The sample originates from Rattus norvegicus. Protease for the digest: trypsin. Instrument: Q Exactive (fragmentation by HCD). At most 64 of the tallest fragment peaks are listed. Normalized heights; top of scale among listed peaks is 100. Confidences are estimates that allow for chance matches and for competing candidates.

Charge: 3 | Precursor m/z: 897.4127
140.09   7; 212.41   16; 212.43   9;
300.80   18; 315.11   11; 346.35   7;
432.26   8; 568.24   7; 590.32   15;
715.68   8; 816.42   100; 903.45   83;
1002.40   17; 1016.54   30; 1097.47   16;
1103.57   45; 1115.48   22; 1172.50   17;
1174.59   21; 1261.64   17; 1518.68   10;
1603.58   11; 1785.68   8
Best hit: EEQGKGDEEIGPC(cam)SASLSPEGTGVTR (probable)
Modifications: carbamidomethylation on C13 | Monoisotopic mass: 2689.2137 Da | Precursor error: +0.9 ppm | Bond coverage: 11 of 25 | From protein: Lipopolysaccharide-responsive and beige-like anchor protein (Lrba, A0A0G2JYR4) | Neutral mass: 2689.216 Da | Order not fixed by the main ion series: E1-E9, P12-C13, P19-E20, G21-T22, G23-R26
Marked peaks: 432.26 [y4] | 590.32 [y6] | 816.42 [y8] | 903.45 [y9] | 1016.54 [y10] | 1103.57 [y11] | 1174.59 [y12] | 1261.64 [y13] | 1002.40 [b9] | 1115.48 [b10] | 1172.50 [b11] | 1097.47 [b10-18] | 315.11 [int GPC(cam)]